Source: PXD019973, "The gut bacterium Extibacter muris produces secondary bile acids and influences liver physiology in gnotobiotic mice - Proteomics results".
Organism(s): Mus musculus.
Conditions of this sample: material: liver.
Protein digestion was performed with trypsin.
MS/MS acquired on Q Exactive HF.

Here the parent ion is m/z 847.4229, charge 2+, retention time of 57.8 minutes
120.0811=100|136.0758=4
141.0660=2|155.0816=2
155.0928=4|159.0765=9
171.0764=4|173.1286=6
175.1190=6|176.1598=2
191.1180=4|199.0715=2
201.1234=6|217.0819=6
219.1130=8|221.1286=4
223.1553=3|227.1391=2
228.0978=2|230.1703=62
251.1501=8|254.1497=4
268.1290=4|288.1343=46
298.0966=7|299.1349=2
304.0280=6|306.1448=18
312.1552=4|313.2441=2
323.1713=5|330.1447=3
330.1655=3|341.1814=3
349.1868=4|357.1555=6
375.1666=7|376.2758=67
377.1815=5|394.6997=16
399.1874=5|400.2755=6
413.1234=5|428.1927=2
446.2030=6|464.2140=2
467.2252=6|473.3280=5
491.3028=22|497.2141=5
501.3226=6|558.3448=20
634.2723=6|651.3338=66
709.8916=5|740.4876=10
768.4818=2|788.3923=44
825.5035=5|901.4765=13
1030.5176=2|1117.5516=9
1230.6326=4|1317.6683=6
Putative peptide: GTFASLSELHC(cam)DK(tmt), 99%
Error: -1.9 ppm
Intensity explained: 77%
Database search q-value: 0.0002
Measured neutral mass: 1692.831 Da
Residues whose order the peaks leave open: G1-T2
Annotation:
  376.2758 y1 +K(tmt)
  491.3028 y2 +D
  651.3338 y3 +C(cam)
  788.3923 y4 +H
  901.4765 y5 +L
  1030.5176 y6 +E
  1117.5516 y7 +S
  1230.6326 y8 +L
  1317.6683 y9 +S
  159.0765 b2 +GT
  306.1448 b3 +F
  377.1815 b4 +A
  464.2140 b5 +S
  141.0660 b2-H2O
  288.1343 b3-H2O
  446.2030 b5-H2O
  349.1868 a4
  173.1286 SL-CO internal
  191.1180 FA-CO internal
  199.0715 SE-H2O internal
  201.1234 SL internal
  217.0819 SE internal
  219.1130 FA internal
  223.1553 LH-CO internal
  251.1501 LH internal
  298.0966 HC(cam) internal
  312.1552 LSE-H2O internal
  330.1655 LSE internal
  413.1234 HC(cam)D internal
  467.2252 SELH internal
  120.0811 Imm-F
  230.1703 cleaved tag